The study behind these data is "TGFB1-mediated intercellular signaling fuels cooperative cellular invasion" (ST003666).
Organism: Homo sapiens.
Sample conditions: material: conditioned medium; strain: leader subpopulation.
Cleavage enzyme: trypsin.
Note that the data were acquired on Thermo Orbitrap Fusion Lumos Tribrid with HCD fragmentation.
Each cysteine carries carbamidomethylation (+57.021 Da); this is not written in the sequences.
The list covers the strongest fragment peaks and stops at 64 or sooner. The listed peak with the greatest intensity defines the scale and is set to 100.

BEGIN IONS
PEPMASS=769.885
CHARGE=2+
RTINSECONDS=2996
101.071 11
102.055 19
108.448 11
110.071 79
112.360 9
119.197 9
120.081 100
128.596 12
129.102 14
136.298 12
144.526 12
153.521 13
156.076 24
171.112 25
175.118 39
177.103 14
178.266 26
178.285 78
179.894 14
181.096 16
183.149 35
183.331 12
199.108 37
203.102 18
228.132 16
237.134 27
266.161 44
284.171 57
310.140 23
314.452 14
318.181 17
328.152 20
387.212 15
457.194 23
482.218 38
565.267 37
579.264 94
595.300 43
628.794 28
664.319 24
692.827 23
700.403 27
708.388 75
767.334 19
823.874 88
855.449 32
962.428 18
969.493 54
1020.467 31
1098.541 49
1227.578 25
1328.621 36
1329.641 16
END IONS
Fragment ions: 102.055 = imm E, 120.081 = imm F, 175.118 = y1, 183.149 = a2, 457.194 = internal PTEE, 482.218 = y3, 595.300 = y4, 708.388 = y5, 855.449 = y6, 969.493 = y7, 1098.541 = y8, 1227.578 = y9, 1328.621 = y10
Potential peptides:
1) LPTEENFLLCFR (99%)
Modifications: only the fixed ones
Intensity explained: 34%
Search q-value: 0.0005
Protein match: Calretinin (CALB2, P22676)
Neutral mass: 1537.755 Da
Cleavage: one end was not made by the enzyme